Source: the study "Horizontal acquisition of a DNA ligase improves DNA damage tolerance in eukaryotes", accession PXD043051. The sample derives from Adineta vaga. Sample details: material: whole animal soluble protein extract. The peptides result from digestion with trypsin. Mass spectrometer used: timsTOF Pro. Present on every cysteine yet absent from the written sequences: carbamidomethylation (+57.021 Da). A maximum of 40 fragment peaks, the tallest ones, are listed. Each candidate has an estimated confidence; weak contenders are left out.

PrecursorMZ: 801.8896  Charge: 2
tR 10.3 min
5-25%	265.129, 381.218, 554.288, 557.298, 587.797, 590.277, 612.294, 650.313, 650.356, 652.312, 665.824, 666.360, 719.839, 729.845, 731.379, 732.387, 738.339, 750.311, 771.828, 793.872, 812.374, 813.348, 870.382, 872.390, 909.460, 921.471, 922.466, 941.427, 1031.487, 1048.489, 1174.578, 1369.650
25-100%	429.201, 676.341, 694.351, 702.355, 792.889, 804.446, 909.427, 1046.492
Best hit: AEVEKHPSQTDFSK (firm, 99%)
PTMs: none
Matched intensity: 56%
Backbone bonds with an ion: 7 of 13
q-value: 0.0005
Precursor neutral mass: 1601.765 Da
Residues the ladder does not order: A1-V3, S8-D11, S13-K14
Assigned peaks:
* 381.218 = y3
* 812.374 = y7
* 909.427 = y8
* 1046.492 = y9
* 1174.578 = y10
* 587.797 = y10^2+
* 652.312 = y11^2+
* 429.201 = b4
* 557.298 = b5
* 694.351 = b6
* 1369.650 = b12
* 676.341 = b6-H2O
* 719.839 = b13-H2O^2+
* 666.360 = a6
* 792.889 = prec-H2O^2+